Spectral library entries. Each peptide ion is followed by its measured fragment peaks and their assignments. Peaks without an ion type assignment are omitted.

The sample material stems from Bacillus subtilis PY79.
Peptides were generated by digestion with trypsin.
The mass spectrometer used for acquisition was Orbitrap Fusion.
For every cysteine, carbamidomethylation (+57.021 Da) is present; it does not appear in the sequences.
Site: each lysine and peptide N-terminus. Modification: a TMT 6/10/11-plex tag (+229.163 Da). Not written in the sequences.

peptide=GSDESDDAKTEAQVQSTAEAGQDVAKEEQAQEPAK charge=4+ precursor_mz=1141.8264
200.104	37	int AQ
230.171	828	whole tag
287.193	44	b1
374.225	40	b2
376.277	386	y1
429.302	37	y2-18
447.314	65	y2
489.252	445	b3
544.367	999	y3
590.301	38	a4
618.295	108	b4
655.399	54	y4-18
673.410	164	y4
801.469	95	y5
820.355	393	b6
872.505	155	y6
935.381	547	b7
1000.564	82	y7
1006.418	52	b8
1043.562	61	y15^2
1129.610	104	y8
1258.648	108	y9
1363.678	200	b9
1464.721	119	b10
1565.767	135	a11
1593.768	512	b11
1615.901	87	y10
1636.802	91	a12
1664.807	294	b12
1686.946	98	y11
1764.865	209	a13
1786.015	266	y12
1792.864	897	b13
1863.935	120	a14
1891.928	403	b14
2019.993	231	b15
2089.012	107	b16-18
2190.056	104	b17-18
2408.149	106	b19
2545.323	82	y20
Chance of being right: 99%

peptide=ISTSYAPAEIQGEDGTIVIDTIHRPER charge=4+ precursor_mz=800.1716
102.055	64	immonium E
110.071	290	immonium H
136.076	428	immonium Y
141.102	170	int AP-28
169.098	225	int AP
175.119	239	y1
197.129	64	int TI-18
199.108	60	int PE-28
215.139	64	int TI
227.103	78	int PE
230.171	562	whole tag
298.140	377	int PAE
343.255	116	b1
401.215	140	y3
600.357	159	b4-18
618.366	485	b4
674.889	63	y11^2
753.436	195	a5
763.419	110	b5-18
781.431	760	b5
824.472	106	a6
852.468	999	b6
891.480	89	y7-17
908.508	536	y7
1006.509	123	y8-17
1020.554	83	b8
1118.606	130	y9-18
1119.599	139	y9-17
1149.601	228	b9
1218.663	97	y10-17
1488.829	100	y13-18
1506.841	927	y13
1621.859	281	y14
1789.925	73	y16-18
1807.932	689	y16
1917.969	411	y17-18
1935.985	223	y17
2049.076	196	y18
Chance of being right: 99%

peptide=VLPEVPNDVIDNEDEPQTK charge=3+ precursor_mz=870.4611
198.124	17	int PQ-28
212.103	68	int PN
226.119	49	int PQ
227.067	25	int ED-18
227.103	30	int PE
230.078	35	int ND
230.171	246	whole tag
244.094	35	int NE
245.077	25	int ED
294.190	22	y3-18^2
301.245	110	a1
326.172	34	int PEV
327.131	522	int PND
329.239	363	b1
359.120	38	int DNE
376.277	233	y1
414.329	52	a2
426.200	97	int VPND
442.324	630	b2
459.314	28	y2-18
477.324	365	y2
539.374	20	b3
587.372	28	y3-18
588.359	81	y3-17
605.384	158	y3
640.424	146	a4
654.311	21	int PNDVID
668.420	994	b4
684.425	93	y4-18
702.436	931	y4
739.494	334	a5
767.488	999	b5
813.468	117	y5-18
831.477	110	y5
946.505	160	y6
978.580	21	b7
1075.554	38	y7
1093.610	227	b8
1192.679	23	b9
1286.618	18	y9-18
1287.593	23	y9-17
1304.617	34	y9
Chance of being right: 99%

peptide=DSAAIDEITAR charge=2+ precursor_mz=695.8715
102.055	98	immonium E
158.093	180	y1-17
175.119	623	y1
230.171	865	whole tag
330.178	118	y3-17
345.198	311	b1
358.162	88	int IDE
404.235	111	a2
432.231	169	b2
460.289	255	y4
475.273	115	a3
503.268	345	b3
574.305	758	b4
589.332	711	y5
687.390	243	b5
802.417	999	b6
888.481	121	y8
903.466	129	a7
931.460	725	b7
959.518	107	y9
1044.544	102	b8
1046.552	614	y10
Chance of being right: 99%

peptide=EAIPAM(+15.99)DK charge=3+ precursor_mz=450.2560
230.171	756	whole tag
331.219	100	a1
359.214	422	b1
376.277	694	y1
402.256	226	a2
429.221	102	int IPAM(+15.99)
430.251	999	b2
491.304	340	y2
515.340	241	a3
543.335	967	b3
574.341	362	y3-64
638.340	69	y3
640.388	45	b4
645.378	304	y4-64
709.377	50	y4
711.425	114	b5
Chance of being right: 99%